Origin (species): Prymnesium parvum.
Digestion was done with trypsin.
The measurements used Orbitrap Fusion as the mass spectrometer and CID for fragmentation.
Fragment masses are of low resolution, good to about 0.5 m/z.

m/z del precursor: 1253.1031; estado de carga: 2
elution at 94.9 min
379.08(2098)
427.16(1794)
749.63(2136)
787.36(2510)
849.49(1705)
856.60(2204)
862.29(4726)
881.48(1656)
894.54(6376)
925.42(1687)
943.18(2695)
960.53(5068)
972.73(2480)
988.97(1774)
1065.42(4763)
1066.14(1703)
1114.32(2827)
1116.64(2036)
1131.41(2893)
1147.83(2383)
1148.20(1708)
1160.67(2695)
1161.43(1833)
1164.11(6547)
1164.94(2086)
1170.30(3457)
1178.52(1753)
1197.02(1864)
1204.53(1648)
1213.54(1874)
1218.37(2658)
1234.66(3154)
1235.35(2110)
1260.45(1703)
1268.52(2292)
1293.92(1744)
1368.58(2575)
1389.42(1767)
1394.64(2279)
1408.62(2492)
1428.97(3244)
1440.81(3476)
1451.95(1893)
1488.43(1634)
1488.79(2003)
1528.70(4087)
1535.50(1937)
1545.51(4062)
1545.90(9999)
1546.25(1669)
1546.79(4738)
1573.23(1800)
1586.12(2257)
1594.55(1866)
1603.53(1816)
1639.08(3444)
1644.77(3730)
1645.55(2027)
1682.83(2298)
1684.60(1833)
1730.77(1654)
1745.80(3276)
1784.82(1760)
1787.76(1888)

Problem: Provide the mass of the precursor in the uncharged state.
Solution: By the relation M = (m/z − 1.00728) × 2, M is 2504.192 Da.

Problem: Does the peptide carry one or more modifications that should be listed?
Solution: Yes, specifically oxidation on M2 and carbamidomethylation on C17.

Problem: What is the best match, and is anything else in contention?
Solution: LM(ox)NQEQTVGPVNIGNPC(cam)EFTIK
Chance of being right: 0.99

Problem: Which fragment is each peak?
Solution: 894.54 = y7, 943.18 = b8-NH3, 960.53 = b8, 1065.42 = y9, 1066.14 = y19++, 1114.32 = b10, 1178.52 = y10, 1213.54 = b11, 1440.81 = b13, 1488.79 = y13, 1545.90 = y14, 1594.55 = b15-NH3, 1644.77 = y15, 1745.80 = y16

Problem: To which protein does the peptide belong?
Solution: NAD-dependent epimerase/dehydratase domain-containing protein (AB1Y20_006443, A0AB34J0P3), residues 234 to 255.

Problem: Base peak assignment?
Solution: The ion at m/z 1545.90 is y14, corresponding to the last 14 residues (GPVNIGNPCEFTIK), charge 1+.

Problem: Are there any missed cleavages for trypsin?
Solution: Missed sites: 0.

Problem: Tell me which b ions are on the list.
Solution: b8, b10, b11 and b13.